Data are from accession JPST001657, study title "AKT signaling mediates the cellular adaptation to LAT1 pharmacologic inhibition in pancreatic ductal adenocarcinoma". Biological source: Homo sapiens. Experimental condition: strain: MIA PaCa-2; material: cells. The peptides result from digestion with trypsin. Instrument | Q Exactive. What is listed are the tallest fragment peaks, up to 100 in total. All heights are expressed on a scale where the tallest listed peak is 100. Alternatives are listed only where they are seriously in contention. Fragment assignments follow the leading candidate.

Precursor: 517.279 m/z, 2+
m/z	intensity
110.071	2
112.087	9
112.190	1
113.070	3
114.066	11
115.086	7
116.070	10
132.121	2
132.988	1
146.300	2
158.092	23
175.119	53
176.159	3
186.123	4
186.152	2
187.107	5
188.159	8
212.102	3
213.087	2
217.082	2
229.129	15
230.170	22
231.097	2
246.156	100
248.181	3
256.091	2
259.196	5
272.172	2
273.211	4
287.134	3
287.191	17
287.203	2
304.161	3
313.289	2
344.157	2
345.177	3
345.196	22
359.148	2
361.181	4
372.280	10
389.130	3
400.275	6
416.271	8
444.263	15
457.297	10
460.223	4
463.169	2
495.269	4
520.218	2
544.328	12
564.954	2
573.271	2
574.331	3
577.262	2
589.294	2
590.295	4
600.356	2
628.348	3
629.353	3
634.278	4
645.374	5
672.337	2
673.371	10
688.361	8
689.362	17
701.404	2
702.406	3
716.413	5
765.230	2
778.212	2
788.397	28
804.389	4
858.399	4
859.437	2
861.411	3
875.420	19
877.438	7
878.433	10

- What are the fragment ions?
  175.12,y(1)
246.16,y(2)
361.18,y(3)
577.26,y(5)
634.28,y(6)
287.19,b(1)
400.28,b(2)
457.30,b(3)
544.33,b(4)
673.37,b(5)
788.40,b(6)
859.44,b(7)
158.09,y(1)-NH3
229.13,y(2)-NH3
344.16,y(3)-NH3
259.20,a(1)
372.28,a(2)
645.37,a(5)
217.08,internal SE
389.13,internal GSED
112.09,imm(R-NH3)
230.17,cleaved tag

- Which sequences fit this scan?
  (+229.16)-GIGSEDAR - 0.99

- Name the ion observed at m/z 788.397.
  The ion b(6) gives the peak at m/z 788.397; it corresponds to the first 6 residues (GIGSED), charge 1+.

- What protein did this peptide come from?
  Craniofacial development protein 1 (CFDP1, Q9UEE9), residues 99 to 106.

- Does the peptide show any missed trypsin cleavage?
  No, none.

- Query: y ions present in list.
  y1, y2, y3, y5 and y6.